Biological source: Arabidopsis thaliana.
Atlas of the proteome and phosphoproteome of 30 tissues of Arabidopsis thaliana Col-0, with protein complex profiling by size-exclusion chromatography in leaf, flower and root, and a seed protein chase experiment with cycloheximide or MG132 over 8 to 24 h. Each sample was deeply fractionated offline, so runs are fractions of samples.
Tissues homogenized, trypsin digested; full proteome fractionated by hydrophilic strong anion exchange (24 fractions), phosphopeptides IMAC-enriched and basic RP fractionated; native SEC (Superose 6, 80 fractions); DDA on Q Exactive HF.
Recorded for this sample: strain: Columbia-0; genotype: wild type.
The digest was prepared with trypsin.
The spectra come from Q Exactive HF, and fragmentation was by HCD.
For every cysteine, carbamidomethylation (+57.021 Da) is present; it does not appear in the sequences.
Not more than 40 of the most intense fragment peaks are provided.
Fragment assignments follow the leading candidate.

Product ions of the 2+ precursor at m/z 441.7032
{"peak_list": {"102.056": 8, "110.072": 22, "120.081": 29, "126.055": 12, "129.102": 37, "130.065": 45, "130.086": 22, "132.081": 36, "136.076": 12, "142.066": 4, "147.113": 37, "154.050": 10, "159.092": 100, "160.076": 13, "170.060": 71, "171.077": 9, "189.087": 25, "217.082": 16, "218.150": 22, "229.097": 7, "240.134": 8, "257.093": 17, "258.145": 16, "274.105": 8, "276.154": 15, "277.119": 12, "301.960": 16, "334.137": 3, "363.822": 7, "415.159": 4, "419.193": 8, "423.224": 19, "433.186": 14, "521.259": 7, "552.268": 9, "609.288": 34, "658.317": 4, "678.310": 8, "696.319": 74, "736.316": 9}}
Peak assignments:
102.056 → imm E
120.081 → imm F
129.102 → y1-H2O
130.086 → y1-NH3
147.113 → y1
159.092 → imm W
258.145 → y2-H2O
274.105 → internal-SGE
276.154 → y2
277.119 → internal-EF
334.137 → internal-GEF
423.224 → y3
433.186 → precursor-NH3++
552.268 → y4
609.288 → y5
678.310 → y6-H2O
696.319 → y6
Call: WSGEFEK (firm, 99%)
Mods: none; Chemical formula: C41H55N9O13; Error: -0.1 ppm; Explained intensity: 54%; Bond coverage: 6 of 6; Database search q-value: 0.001; Observed mass: 881.392 Da; Residues the ladder does not order: none